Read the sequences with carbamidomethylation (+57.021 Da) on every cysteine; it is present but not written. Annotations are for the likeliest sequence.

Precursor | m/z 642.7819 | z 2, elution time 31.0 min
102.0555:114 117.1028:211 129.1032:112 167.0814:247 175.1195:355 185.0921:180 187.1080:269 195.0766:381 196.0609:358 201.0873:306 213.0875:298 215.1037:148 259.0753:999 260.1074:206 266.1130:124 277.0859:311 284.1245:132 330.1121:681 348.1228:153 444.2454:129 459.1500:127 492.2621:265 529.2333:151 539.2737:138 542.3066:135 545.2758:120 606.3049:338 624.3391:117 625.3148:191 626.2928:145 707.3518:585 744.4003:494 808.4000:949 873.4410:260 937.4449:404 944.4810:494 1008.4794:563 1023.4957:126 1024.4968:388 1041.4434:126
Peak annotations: y1 +R (175.12), y4 +GM[+15.9949]L (492.26), y5 +N (606.30), y6 +T (707.35), y7 +T (808.40), y8 +E (937.44), y9 +A (1008.48), b2 +EM[+15.9949] (277.09), b3 +A (348.12), y5-CH4SO (542.31), y7-CH4SO (744.40), y8-CH4SO (873.44), y9-CH4SO (944.48), b2-CH4SO (213.09), b2-H2O (259.08), b3-CH4SO (284.12), b3-H2O (330.11), a1 (102.06), int. AE (201.09)
Assignment: EM[+15.9949]AETTNGM[+15.9949]LR
Assignment confidence: 99%
Mods: oxidation on M2 and oxidation on M9; Precursor error: +0.5 ppm; Share of listed intensity explained: 66%; Bond coverage: 7 of 10; Organism: Gallus gallus

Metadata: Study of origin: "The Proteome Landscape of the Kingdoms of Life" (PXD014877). Experimental condition: organism: Gallus gallus; fraction: high-pH fraction 7. Peptides were produced with trypsin as the protease. Mass spectrometer Q Exactive, fragmentation HCD.